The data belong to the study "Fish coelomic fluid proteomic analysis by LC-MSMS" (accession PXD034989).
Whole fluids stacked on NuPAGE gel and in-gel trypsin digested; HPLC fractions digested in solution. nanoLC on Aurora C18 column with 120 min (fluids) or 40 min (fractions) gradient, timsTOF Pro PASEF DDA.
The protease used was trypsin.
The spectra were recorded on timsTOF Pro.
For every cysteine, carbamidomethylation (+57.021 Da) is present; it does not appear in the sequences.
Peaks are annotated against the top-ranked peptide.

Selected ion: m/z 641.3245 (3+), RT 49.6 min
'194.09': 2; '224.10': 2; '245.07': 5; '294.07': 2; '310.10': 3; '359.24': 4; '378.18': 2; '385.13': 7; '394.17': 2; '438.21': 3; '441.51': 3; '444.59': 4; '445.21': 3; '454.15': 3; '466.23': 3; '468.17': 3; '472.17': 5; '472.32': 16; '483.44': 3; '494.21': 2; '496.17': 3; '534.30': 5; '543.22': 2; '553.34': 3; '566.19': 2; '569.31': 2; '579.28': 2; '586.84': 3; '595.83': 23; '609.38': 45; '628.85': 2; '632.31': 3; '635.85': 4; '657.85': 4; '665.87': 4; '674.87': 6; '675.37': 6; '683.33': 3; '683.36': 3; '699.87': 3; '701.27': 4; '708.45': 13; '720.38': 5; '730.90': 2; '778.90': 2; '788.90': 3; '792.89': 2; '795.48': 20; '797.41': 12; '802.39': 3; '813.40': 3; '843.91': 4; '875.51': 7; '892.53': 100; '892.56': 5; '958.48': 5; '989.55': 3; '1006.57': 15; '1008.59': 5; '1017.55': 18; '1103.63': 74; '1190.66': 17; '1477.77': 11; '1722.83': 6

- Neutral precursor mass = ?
  1920.952 Da, calculated as (m/z − 1.00728) × 3.

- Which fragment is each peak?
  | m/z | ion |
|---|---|
| 359.24 | y(3)+ +ALR |
| 472.32 | y(4)+ +L |
| 609.38 | y(5)+ +H |
| 708.45 | y(6)+ +V |
| 795.48 | y(7)+ +S |
| 892.53 | y(8)+ +P |
| 1006.57 | y(9)+ +N |
| 1103.63 | y(10)+ +P |
| 1190.66 | y(11)+ +S |
| 595.83 | y(11)++ |
| 674.87 | y(13)++ +GT |
| 1477.77 | y(14)+ +E |
| 875.51 | y(8)-NH3+ |
| 989.55 | y(9)-NH3+ |
| 665.87 | y(13)-H2O++ |
| 245.07 | internal ED |
| 534.30 | internal PSVHL |
| 632.31 | internal PNPSVH |
| 675.37 | y(13)++ M+1 |

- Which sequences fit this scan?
  #1 SLEDEGTSPNPSVHLALR (prob. 99%)

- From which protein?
  Transcobalamin-like C-terminal domain-containing protein (LOC101268953, A0A8C7QGX4, Oncorhynchus mykiss), residues 40 to 57; it is shared, with other genes numbering 2.

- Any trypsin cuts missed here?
  No, none.

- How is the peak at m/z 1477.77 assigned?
  m/z 1477.77 represents y(14)+, namely the last 14 residues (EGTSPNPSVHLALR), charge 1+.